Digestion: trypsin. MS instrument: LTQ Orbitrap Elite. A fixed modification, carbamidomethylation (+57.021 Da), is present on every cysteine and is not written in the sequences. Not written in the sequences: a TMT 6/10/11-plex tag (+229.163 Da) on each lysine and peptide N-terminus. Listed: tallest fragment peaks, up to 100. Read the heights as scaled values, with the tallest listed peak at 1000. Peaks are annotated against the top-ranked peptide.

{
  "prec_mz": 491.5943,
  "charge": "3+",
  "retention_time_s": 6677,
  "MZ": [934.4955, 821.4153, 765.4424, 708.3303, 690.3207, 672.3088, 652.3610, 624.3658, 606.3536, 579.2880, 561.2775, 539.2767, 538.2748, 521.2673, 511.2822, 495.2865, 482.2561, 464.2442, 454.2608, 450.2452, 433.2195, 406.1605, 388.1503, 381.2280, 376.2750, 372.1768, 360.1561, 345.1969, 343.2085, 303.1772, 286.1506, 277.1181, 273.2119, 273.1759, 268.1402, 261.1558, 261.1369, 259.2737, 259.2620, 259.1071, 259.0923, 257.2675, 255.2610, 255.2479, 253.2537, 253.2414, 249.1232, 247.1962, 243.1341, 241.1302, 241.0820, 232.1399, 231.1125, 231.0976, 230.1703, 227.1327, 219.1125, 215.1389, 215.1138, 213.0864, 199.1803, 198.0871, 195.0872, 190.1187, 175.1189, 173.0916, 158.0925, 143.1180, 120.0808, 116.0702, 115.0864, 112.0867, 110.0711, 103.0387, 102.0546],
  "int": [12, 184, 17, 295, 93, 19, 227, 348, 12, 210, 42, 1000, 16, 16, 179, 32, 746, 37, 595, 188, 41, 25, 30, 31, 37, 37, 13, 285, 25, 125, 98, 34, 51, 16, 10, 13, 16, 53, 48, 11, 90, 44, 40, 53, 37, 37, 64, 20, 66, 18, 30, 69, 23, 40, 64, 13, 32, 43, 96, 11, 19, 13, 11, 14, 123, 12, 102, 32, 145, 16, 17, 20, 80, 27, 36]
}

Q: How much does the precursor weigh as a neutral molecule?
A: Using (m/z − 1.00728) × 3, the mass is 1471.761 Da.

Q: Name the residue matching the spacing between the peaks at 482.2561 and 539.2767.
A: Gap 57.0206: glycine (G), residue mass 57.0215.

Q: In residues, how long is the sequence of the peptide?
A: The peptide is 11 residues long.

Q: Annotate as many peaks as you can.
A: y1 +R at 175.12, y2 +G at 232.14, y3 +A at 303.18, y4 +F at 450.25, y5 +E at 579.29, y6 +E at 708.33, y7 +L at 821.42, y8 +L at 934.50, b1 +D at 345.20, b2 +H at 482.26, b3 +G at 539.28, b4 +L at 652.36, b5 +L at 765.44, y1-NH3 at 158.09, y2-NH3 at 215.11, y3-NH3 at 286.15, y4-NH3 at 433.22, y5-H2O at 561.28, y6-H2O at 690.32, b2-H2O at 464.24, b3-H2O at 521.27, b3-H2O++ at 261.14, a2 at 454.26, a3 at 511.28, a4 at 624.37, internal-HG at 195.09, internal-LE-CO at 215.14, internal-FA at 219.11, internal-EE-CO at 231.10, internal-EE-H2O at 241.08, internal-LE at 243.13, internal-EF-CO at 249.12, internal-EE at 259.09, internal-EF-H2O at 259.11, internal-EF at 277.12, internal-LEE at 372.18, internal-EEF-H2O at 388.15, internal-EEF at 406.16, immonium E at 102.05, immonium H at 110.07, immonium R-NH3 at 112.09, immonium F at 120.08, whole tag at 230.17

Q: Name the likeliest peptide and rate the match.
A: DHGLLEEFAGR
Posterior probability: 0.99

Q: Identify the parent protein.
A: GTP:AMP phosphotransferase, mitochondrial (MGAL_10B066388, A0A8B6EUN2), residues 187 to 197; the same sequence is also encoded elsewhere (other genes: 1).